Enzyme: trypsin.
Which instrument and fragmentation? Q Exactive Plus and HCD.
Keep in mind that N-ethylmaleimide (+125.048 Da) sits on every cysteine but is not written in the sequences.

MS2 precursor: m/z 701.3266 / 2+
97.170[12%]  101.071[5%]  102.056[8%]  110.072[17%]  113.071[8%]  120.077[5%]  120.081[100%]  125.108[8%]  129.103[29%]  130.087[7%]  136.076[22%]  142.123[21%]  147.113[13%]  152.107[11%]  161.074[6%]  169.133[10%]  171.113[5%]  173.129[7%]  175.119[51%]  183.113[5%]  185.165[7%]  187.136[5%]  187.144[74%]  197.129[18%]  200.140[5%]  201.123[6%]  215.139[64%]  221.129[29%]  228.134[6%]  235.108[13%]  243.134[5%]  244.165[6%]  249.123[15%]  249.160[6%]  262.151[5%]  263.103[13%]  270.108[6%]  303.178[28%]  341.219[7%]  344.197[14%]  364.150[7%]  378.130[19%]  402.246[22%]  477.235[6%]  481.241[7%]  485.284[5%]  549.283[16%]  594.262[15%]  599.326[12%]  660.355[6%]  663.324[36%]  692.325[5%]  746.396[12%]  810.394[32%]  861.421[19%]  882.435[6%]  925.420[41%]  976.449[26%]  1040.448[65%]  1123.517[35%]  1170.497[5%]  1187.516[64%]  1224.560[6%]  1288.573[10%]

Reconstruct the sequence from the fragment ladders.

With m/z 701.3266 and charge 2+, the precursor has a neutral mass of 1400.639 Da.

y-ion series, C-terminus onward, starting at 19.018 (water plus a proton):
y1 175.119: +156.101 = R
y2 303.178: +128.059 = Q
y3 402.246: +99.068 = V
y4 549.283: +147.037 = M(+15.99)
y5 663.324: +114.041 = N
y6 810.394: +147.070 = F
y7 925.420: +115.026 = D
y8 1040.448: +115.028 = D
y9 1187.516: +147.068 = F
y10 1288.573: +101.057 = T
Difference between MH+ and the last y ion: 113.07 = L/I

From the N-terminus, the b series, with one proton (1.007) as its origin:
b2 215.139: +214.132 = possibly L/I + T (order not shown)
b4 477.235: +262.096 = possibly D + F, or M + M (order not shown)

The assignment is LTFDDFNM[Oxidation]VQR, and calculation gives its mass as 1400.639 Da. The masses do not tell L from I, so that choice is not read from the ladders.

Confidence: firm
Matched peaks:
120.081 imm F
187.144 a2+
1040.448 y8+
1187.516 y9+
215.139 b2+
175.119 y1+
925.420 y7+
663.324 y5+
1123.517 y9-CH4SO+
810.394 y6+
221.129 int. TF-CO
303.178 y2+
976.449 y8-CH4SO+
402.246 y3+
378.130 int. FDD
861.421 y7-CH4SO+
197.129 b2-H2O+
549.283 y4+
594.262 y9++
249.123 int. TF
344.197 b3-H2O+
263.103 int. FD
235.108 int. FD-CO
599.326 y5-CH4SO+
746.396 y6-CH4SO+
1288.573 y10+
364.150 int. TFD
228.134 int. VQ
477.235 b4+
1224.560 y10-CH4SO+
101.071 imm Q
692.325 precursor-H2O++
200.140 int. VQ-CO
485.284 y4-CH4SO+
1170.497 y9-NH3+